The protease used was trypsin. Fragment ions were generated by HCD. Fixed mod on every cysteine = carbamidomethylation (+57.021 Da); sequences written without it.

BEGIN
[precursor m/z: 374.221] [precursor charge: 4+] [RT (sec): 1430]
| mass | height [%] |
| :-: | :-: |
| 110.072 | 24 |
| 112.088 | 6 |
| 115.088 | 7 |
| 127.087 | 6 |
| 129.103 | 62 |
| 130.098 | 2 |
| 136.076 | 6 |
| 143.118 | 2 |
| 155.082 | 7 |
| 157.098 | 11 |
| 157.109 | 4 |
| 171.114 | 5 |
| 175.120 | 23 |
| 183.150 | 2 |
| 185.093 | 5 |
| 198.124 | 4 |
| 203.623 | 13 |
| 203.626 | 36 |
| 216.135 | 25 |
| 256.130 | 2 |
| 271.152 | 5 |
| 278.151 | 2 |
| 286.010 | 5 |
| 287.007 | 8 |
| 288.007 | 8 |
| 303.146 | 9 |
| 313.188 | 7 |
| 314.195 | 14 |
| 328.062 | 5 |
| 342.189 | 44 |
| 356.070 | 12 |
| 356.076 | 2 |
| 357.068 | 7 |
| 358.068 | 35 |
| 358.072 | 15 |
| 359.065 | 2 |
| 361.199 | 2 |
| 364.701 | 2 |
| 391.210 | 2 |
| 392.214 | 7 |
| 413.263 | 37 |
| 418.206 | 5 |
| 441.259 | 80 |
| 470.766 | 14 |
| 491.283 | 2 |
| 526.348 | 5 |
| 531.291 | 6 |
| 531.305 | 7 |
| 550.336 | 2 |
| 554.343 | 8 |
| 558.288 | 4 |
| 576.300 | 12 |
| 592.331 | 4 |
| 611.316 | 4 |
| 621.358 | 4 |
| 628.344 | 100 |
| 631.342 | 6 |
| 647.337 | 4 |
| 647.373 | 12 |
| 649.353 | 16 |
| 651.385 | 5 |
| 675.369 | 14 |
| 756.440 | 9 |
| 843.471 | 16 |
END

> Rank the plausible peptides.
RNAVLPSKPLQDR (high, 99%)

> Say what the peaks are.
112.088 -> imm(R-NH3), 143.118 -> internal-AV-CO, 157.098 -> internal-PS-CO, 157.109 -> y1-H2O, 171.114 -> internal-AV, 175.120 -> y1, 185.093 -> internal-PS, 198.124 -> internal-SK-H2O, 216.135 -> internal-SK, 271.152 -> b2, 313.188 -> internal-PSK, 314.195 -> a3, 342.189 -> b3, 413.263 -> a4, 418.206 -> y3, 441.259 -> b4, 470.766 -> y8²⁺, 526.348 -> a5, 531.291 -> y4, 554.343 -> b5, 611.316 -> y5-NH3, 628.344 -> y5, 651.385 -> internal-PSKPLQ, 756.440 -> y6, 843.471 -> y7

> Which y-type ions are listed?
y1, y3, y4, y5, y6, y7 and y8.

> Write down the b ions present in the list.
b2, b3, b4 and b5.

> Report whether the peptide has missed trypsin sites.
1, after R1.